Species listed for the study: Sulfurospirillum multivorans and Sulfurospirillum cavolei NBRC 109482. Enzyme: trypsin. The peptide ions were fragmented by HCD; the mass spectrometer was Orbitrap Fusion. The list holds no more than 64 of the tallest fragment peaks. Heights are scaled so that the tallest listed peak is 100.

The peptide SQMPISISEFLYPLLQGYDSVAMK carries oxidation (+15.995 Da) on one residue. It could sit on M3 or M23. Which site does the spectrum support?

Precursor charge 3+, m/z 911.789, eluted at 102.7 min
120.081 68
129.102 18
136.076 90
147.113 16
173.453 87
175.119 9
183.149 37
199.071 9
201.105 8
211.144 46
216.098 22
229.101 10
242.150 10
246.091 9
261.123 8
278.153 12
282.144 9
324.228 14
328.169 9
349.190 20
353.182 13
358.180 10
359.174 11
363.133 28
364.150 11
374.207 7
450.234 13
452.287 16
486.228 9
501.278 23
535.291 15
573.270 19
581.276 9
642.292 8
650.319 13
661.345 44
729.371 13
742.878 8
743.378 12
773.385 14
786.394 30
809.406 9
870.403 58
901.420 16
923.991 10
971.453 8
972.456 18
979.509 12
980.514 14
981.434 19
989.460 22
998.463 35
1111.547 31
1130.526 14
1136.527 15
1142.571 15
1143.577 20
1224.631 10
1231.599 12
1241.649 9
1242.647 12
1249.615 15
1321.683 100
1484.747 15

The fragment evidence, y12++ at 661.345, y8 at 870.403 and y12 at 1321.683, agrees with M3 but not with M23. M3 bears the modification, and the peptide is SQM(ox)PISISEFLYPLLQGYDSVAMK.

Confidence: 99%
Peak assignments: imm. F 120.081, y1-H2O 129.102, imm. Y 136.076, y1 147.113, internal-PI-CO 183.149, b2-NH3 199.071, internal-PI 211.144, b2 216.098, internal-LQ 242.150, internal-YP 261.123, y2 278.153, internal-PLL 324.228, y3 349.190, internal-M(ox)PI 358.180, b3 363.133, internal-SEF 364.150, internal-LYP 374.207, internal-PLLQ 452.287, y5 535.291, b5 573.270, b6-H2O 642.292, y6 650.319, y12++ 661.345, y13++ 742.878, y13++ isotope 743.378, b7 773.385, y8 870.403, b9-H2O 971.453, y9-NH3 981.434, b9 989.460, y9 998.463, y10 1111.547, b10 1136.527, y11 1224.631, b11-H2O 1231.599, b11 1249.615, y12 1321.683, y13 1484.747